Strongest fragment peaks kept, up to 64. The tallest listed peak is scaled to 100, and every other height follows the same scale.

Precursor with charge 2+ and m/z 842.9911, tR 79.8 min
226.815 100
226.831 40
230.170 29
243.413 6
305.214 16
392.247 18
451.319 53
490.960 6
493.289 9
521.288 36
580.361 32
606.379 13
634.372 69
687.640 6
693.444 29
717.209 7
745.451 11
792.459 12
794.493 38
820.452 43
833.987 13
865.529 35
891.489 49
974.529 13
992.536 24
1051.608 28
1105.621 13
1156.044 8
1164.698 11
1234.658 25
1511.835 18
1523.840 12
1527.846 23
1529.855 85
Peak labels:
634.37  b(3)
451.32  y(1)
891.49  b(5)
820.45  b(4)
794.49  y(4)
521.29  b(2)
865.53  y(5)
580.36  y(2)
693.44  y(3)
1051.61  y(6)
1234.66  b(8)
992.54  b(6)
392.25  b(1)
305.21  whole tag
1105.62  b(7)
606.38  a(3)
833.99  precursor-H2O(2+)
974.53  b(6)-H2O
792.46  a(4)
1164.70  y(7)
493.29  a(2)
ID: (+304.21)-SELWATLEK(+304.21), probability 0.99
Modifications: a TMTpro tag on the N-terminus and a TMTpro tag on K9 | Chemical formula: C65[13C]14H127N13[15N]4O22 | Cleavages seen: 8 of 8 | From protein: Fido domain-containing protein (Bd2033, Q6MLH7) | Species: Bdellovibrio bacteriovorus

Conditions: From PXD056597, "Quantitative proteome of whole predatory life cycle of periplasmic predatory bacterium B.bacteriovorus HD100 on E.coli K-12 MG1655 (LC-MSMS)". Origin (species): Bdellovibrio bacteriovorus HD100. Experimental condition: strain: HD100 and K-12 MG1655; material: cell pellet; genotype: wild type; medium: Ca/HEPES buffer. Digestion was done with trypsin. Data acquired on Orbitrap Fusion Lumos.